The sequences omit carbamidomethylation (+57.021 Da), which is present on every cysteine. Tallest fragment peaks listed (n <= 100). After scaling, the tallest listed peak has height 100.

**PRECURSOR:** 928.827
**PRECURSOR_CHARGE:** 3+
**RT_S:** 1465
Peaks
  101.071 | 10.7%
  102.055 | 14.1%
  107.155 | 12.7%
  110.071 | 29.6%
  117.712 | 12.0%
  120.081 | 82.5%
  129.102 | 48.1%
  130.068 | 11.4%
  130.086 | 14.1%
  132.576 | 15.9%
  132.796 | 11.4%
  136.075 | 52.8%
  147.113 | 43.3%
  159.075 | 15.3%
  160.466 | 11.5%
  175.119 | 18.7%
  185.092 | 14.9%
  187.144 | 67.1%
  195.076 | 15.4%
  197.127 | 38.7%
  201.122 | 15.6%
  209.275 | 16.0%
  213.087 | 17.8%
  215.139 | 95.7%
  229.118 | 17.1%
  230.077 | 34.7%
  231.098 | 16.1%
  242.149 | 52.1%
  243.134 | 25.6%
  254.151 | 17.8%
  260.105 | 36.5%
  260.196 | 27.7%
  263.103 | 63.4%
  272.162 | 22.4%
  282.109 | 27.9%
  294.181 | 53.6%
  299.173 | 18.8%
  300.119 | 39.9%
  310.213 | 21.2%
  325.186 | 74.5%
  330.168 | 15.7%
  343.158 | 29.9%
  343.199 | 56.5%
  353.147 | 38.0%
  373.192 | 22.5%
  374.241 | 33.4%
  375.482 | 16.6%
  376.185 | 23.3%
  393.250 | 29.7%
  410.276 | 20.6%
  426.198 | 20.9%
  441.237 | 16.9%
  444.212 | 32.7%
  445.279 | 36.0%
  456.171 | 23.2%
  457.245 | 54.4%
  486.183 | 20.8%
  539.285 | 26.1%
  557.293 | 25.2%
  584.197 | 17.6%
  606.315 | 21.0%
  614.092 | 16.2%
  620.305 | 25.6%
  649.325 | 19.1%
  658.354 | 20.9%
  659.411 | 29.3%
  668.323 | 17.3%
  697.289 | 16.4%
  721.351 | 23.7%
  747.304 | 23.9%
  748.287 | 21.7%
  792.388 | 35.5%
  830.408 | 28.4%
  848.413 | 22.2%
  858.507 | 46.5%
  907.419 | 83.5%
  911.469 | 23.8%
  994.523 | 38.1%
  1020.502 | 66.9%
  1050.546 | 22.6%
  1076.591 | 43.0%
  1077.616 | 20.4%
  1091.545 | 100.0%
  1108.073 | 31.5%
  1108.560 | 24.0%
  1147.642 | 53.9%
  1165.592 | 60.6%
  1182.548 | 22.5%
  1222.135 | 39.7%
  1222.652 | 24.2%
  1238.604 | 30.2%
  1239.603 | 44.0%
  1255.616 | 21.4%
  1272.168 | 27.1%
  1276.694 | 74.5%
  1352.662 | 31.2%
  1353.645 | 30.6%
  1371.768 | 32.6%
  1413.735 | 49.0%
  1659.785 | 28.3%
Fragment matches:
101.07 a2
102.06 immonium E
110.07 immonium H
120.08 immonium F
129.10 y1-H2O
130.09 y1-NH3
147.11 y1
242.15 b3
254.15 GIT-H2O internal
260.20 y2
272.16 GIT internal
299.17 LAN internal
325.19 b4-H2O
330.17 DLT internal
343.16 LND internal
343.20 b4
374.24 y3
445.28 y4
659.41 y6
668.32 b7-NH3
830.41 y15^2
858.51 y8
1050.55 y19^2
1076.59 y10
1108.07 y20^2
1147.64 y11
1222.65 b12-H2O
1272.17 y23^2
1276.69 y12
1413.74 y13
1659.79 y15
Sequence: AGITLNDLTLIDMHEAFAAQTLANLK - 99%
Mods: none
Formula: C123H202N32O39S
Monoisotopic mass: 2783.4528 Da
Matched intensity: 35%
Bond coverage: 15 of 25
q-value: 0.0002
Protein match: 3-ketoacyl-CoA thiolase (fadI, Q9KT59)
Protein positions: 329-354
Species: Vibrio cholerae
Measured neutral mass: 2783.459 Da
Residues the ladder does not order: A1-I3, L5-N6, L8-I11, D12-M13, F17-A18, A19-Q20, T21-L22

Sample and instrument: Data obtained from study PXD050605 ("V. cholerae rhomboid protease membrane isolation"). This one is from Vibrio cholerae O1 biovar El Tor str. N16961. Digestion: trypsin. Which instrument? Orbitrap Fusion Lumos.